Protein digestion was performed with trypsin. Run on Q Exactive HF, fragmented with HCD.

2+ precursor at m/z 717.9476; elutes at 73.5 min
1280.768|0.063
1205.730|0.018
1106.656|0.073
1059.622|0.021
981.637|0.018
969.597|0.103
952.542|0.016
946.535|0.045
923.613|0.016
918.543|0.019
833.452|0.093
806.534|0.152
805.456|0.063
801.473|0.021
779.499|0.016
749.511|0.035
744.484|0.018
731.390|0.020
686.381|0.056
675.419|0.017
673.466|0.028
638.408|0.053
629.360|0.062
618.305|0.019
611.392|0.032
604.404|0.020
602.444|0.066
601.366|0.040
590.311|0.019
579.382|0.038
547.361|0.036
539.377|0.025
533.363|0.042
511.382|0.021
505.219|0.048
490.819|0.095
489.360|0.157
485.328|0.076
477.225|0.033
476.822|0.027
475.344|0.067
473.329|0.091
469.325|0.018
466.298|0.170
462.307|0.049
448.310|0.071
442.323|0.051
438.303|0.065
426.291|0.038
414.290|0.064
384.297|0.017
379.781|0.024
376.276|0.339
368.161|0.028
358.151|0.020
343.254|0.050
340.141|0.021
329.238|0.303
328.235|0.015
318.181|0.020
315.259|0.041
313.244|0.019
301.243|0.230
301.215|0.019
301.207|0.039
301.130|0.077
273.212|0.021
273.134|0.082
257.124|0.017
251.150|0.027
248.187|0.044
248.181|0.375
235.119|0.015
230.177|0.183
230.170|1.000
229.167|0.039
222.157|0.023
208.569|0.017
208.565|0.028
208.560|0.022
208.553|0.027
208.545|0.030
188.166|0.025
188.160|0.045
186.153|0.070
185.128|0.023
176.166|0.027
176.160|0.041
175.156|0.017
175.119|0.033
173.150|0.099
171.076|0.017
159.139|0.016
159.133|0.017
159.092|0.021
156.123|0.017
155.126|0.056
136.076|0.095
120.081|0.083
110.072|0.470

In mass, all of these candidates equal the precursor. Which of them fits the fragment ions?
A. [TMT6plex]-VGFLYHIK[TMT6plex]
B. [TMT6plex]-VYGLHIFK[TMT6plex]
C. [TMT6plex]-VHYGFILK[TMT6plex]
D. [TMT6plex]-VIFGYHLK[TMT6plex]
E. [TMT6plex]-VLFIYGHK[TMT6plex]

Candidate C: [TMT6plex]-VHYGFILK[TMT6plex].

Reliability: almost certain
Peak annotations: [(376.276, "y1"), (489.360, "y2"), (602.444, "y3"), (749.511, "y4"), (806.534, "y5"), (969.597, "y6"), (1106.656, "y7"), (329.238, "b1"), (466.298, "b2"), (629.360, "b3"), (686.381, "b4"), (833.452, "b5"), (946.535, "b6"), (1059.622, "b7"), (301.243, "a1"), (438.303, "a2"), (601.366, "a3"), (805.456, "a5"), (918.543, "a6"), (318.181, "internal GFI"), (358.151, "internal HYG"), (368.161, "internal YGF"), (505.219, "internal HYGF"), (110.072, "H immonium"), (120.081, "F immonium"), (136.076, "Y immonium"), (230.170, "intact tag")]